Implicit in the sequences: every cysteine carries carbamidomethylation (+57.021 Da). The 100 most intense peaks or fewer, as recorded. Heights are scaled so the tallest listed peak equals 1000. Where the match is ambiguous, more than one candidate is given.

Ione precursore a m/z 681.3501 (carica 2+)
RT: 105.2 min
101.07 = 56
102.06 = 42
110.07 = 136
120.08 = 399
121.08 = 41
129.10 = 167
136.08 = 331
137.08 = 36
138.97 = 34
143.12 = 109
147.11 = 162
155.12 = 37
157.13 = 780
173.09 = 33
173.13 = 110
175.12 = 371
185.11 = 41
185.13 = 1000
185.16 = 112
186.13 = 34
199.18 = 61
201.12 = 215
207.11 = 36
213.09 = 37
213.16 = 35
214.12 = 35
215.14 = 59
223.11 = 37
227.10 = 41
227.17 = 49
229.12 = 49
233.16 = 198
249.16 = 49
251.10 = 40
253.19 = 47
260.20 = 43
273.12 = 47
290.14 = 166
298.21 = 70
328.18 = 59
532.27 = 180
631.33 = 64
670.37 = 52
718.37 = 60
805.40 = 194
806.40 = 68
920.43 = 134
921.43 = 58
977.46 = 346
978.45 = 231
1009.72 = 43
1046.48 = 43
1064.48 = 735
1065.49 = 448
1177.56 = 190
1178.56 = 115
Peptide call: ALLSGDSSVLEDR (prob. 99%)
Precursor mass error: +1.6 ppm; Matched intensity: 68%; Backbone bonds with an ion: 9 of 12; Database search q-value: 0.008; Precursor neutral mass: 1360.686 Da; Peptide ends: one end was not made by the enzyme; Order not shown by the fragments: A1-L2, S8-V9, L10-E11
Fragment assignments:
m/z 102.06: imm. E
m/z 157.13: a2
m/z 173.13: internal LS-CO
m/z 175.12: y1
m/z 185.13: b2
m/z 185.16: internal VL-CO
m/z 186.13: b2 M+1
m/z 199.18: internal LL-CO
m/z 201.12: internal LS
m/z 213.16: internal VL
m/z 227.17: internal LL
m/z 273.12: y2-NH3
m/z 290.14: y2
m/z 298.21: b3
m/z 532.27: y4
m/z 718.37: y6
m/z 805.40: y7
m/z 806.40: y7 M+1
m/z 920.43: y8
m/z 921.43: y8 M+1
m/z 977.46: y9
m/z 1046.48: y10-H2O
m/z 1064.48: y10
m/z 1065.49: y10 M+1
m/z 1177.56: y11
m/z 1178.56: y11 M+1

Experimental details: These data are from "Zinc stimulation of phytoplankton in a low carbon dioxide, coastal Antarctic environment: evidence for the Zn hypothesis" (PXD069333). Sample details: organism: marine phytoplankton community (marine metagenome); material: seawater particulate biomass on GFF filter; setting: coastal Antarctic surface ocean, shipboard incubation; treatment: iron + zinc. Proteins were cut into peptides with trypsin. The peptides were measured on Orbitrap Fusion.